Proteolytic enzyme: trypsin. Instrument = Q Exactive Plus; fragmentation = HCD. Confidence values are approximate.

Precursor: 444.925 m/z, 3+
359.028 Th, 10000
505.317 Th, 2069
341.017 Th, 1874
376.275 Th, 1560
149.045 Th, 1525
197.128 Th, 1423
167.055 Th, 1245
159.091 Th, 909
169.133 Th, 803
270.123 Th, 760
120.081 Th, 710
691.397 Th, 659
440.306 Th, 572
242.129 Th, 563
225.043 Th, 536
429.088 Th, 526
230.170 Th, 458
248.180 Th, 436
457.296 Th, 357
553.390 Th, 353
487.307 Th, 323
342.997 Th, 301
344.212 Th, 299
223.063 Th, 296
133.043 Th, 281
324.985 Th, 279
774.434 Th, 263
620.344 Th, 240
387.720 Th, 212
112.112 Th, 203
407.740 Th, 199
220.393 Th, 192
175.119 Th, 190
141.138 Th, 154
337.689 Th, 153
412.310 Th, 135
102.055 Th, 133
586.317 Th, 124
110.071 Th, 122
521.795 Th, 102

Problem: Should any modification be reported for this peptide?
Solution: Yes. The peptide carries the following: a TMT 6/10/11-plex tag on the N-terminus, carbamidomethylation on C4 and a TMT 6/10/11-plex tag on K7.

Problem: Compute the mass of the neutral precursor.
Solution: By the relation M = (m/z − 1.00728) × 3, M is 1331.753 Da.

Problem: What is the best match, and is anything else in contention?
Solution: (+229.16)-PILC(+57.02)DEK(+229.16) (high, 99%)

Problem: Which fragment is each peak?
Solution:
y2 505.317
y1 376.275
b2 440.306
intact tag 230.170
b3 553.390
y2-H2O 487.307
immonium C(cam) 133.043
y3 620.344
a2 412.310
immonium E 102.055

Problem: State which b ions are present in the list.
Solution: b2 and b3.